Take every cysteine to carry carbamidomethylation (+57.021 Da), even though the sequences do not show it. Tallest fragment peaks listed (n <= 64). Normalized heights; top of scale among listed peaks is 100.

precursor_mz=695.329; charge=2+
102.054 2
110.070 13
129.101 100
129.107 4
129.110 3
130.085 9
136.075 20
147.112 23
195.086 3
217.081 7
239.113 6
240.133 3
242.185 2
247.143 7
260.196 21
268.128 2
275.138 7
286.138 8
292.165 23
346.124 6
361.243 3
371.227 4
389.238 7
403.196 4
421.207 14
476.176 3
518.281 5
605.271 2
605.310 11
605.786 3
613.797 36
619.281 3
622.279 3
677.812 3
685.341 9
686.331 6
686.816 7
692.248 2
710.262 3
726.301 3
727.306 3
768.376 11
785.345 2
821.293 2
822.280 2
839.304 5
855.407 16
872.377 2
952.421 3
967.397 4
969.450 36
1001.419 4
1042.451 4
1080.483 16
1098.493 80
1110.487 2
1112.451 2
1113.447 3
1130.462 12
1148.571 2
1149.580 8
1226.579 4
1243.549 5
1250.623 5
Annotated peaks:
| m/z | ion |
|---|---|
| 147.11 | y1 +K |
| 260.20 | y2 +I |
| 389.24 | y3 +E |
| 518.28 | y4 +E |
| 605.31 | y5 +S |
| 768.38 | y6 +Y |
| 855.41 | y7 +S |
| 969.45 | y8 +N |
| 1098.49 | y9 +E |
| 1226.58 | y10 +K |
| 613.80 | y10^2+ |
| 292.17 | b2 +YK |
| 421.21 | b3 +E |
| 622.28 | b5 +NS |
| 785.35 | b6 +Y |
| 872.38 | b7 +S |
| 1001.42 | b8 +E |
| 1130.46 | b9 +E |
| 1243.55 | b10 +I |
| 129.10 | y1-H2O |
| 130.09 | y1-NH3 |
| 242.19 | y2-H2O |
| 371.23 | y3-H2O |
| 952.42 | y8-NH3 |
| 1080.48 | y9-H2O |
| 275.14 | b2-NH3 |
| 403.20 | b3-H2O |
| 1112.45 | b9-H2O |
| 686.82 | p-NH3^2+ |
| 217.08 | internal-SE |
| 346.12 | internal-SEE |
| 102.05 | immonium E |
| 136.08 | immonium Y |
| 1113.45 | b9-H2O M+1 |
ID: YKENSYSEEIK
Probability correct: 99%
Alternative assignments: -
Modified residues: none | Calculated mass: 1388.6460 Da | Matched intensity: 80% | Backbone bonds with an ion: 10 of 10 | Measured neutral mass: 1388.643 Da

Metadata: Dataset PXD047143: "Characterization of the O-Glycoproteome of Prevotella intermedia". The material is from Prevotella intermedia ATCC 25611 = DSM 20706. Sample conditions: strain: ATCC 25611. Peptides were produced with trypsin as the protease. The instrument was Orbitrap Fusion Lumos.